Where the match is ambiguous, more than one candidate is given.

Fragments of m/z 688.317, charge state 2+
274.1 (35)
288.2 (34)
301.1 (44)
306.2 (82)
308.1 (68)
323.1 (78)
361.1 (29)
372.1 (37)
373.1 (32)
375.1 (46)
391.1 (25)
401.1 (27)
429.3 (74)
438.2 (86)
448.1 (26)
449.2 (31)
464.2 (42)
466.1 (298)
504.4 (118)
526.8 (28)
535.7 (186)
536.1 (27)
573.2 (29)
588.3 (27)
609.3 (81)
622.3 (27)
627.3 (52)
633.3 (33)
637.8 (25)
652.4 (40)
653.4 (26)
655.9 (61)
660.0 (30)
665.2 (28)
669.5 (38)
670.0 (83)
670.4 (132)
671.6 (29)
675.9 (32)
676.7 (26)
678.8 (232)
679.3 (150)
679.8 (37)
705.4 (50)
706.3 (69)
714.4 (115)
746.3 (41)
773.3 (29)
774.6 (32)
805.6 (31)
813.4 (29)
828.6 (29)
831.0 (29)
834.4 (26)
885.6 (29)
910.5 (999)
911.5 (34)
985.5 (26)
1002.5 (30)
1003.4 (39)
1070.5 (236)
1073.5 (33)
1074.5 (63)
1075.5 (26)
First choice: TGFC[Carbamidomethyl]PVSYYGPK (0.99)
Modified residues: carbamidomethylation on C4; Formula: C64H90N14O18S; Calculated monoisotopic mass: 1374.6278 Da; Matched intensity: 54%
Assignments: {"y3": 301.1, "y4": 464.2, "y5": 627.3, "y6": 714.4, "y7": 813.4, "y8": 910.5, "y9": 1070.5, "y9 2+": 535.7, "y11 2+": 637.8, "b3": 306.2, "b4": 466.1, "b3-H2O": 288.2, "b4-H2O": 448.1, "a4": 438.2, "y5-H2O or y10 2+": 609.3, "precursor-H2O 2+": 679.3, "y8 isotope": 911.5}

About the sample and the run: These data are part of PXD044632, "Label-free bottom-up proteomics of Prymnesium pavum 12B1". Sample: Prymnesium parvum. Proteins were digested with trypsin. Instrument: Orbitrap Fusion (fragmentation by CID). Fragment tolerance: 0.5 m/z.